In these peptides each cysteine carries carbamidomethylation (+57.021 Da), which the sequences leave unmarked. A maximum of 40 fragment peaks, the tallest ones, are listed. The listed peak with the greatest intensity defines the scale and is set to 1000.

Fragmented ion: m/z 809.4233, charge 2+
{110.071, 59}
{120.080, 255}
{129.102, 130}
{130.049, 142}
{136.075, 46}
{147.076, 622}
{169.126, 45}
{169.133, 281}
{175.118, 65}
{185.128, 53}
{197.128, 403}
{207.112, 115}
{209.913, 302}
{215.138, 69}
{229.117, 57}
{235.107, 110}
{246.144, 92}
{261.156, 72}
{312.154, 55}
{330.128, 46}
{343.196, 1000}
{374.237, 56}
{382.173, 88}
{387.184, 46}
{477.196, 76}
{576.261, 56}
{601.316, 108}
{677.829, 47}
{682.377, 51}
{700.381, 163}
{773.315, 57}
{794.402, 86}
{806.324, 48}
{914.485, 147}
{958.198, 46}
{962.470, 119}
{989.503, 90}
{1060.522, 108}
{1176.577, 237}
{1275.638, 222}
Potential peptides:
  KEETIVFDVDVPVQ, 99%
Modifications: none
Elemental formula: C73H116N16O25
Explained intensity: 69%
Bonds covered: 8 of 13
Source protein: Titin-like isoform X3 (LOC116288075, A0A6P8HDK5)
Stretches of unproven order: K1-E3, T4-I5, F7-D8, V9-D10
Peak labels:
* 120.080 = Imm-F
* 130.049 = y1-NH3
* 147.076 = y1
* 169.133 = internal-VP-CO
* 197.128 = internal-VP
* 215.138 = internal-TI
* 229.117 = y2-NH3
* 246.144 = y2
* 312.154 = internal-DVP
* 330.128 = internal-DVD
* 343.196 = y3
* 387.184 = b3
* 477.196 = internal-FDVD
* 601.316 = b5
* 682.377 = b6-H2O
* 700.381 = b6
* 962.470 = b8
* 1176.577 = b10
* 1275.638 = b11

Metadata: Derived from Actinia fragacea. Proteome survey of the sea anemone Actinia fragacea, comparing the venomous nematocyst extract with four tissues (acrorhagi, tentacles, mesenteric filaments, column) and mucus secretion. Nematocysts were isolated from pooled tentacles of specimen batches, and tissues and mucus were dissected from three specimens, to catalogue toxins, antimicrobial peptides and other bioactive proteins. Experimental condition: extract: SDT buffer protein extract, trypsin digest. The protease used was trypsin. Instrument used: Q Exactive HF.